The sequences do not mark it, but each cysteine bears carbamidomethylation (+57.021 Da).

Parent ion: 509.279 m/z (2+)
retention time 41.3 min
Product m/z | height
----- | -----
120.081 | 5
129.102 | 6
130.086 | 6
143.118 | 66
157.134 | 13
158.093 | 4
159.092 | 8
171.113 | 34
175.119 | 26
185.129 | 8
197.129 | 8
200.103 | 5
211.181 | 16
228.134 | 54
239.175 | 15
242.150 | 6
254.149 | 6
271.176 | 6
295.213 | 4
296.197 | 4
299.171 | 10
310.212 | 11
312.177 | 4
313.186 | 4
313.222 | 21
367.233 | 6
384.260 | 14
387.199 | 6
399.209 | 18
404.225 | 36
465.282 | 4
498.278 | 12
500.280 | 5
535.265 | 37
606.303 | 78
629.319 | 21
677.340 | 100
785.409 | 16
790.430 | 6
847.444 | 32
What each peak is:
y1	175.119
y4	404.225
y5	535.265
y6	606.303
y7	677.340
y8	790.430
y9	847.444
b2	171.113
b3	228.134
y1-NH3	158.093
y4-NH3	387.199
b6-H2O	465.282
a2	143.118
int(LA-CO)	157.134
int(LA)	185.129
int(GLA)	242.150
int(GLAA)	313.186
Match: GLGLAAMGTAR
Certainty: confident
Molecular formula: C42H76N14O13S; Share of listed intensity explained: 69%; Protein match: 26S proteasome non-ATPase regulatory subunit 1 (PSMD1, Q99460); Residues whose order the peaks leave open: G1-L2, G8-A10

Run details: Biological source: Homo sapiens. Fragmentation = HCD.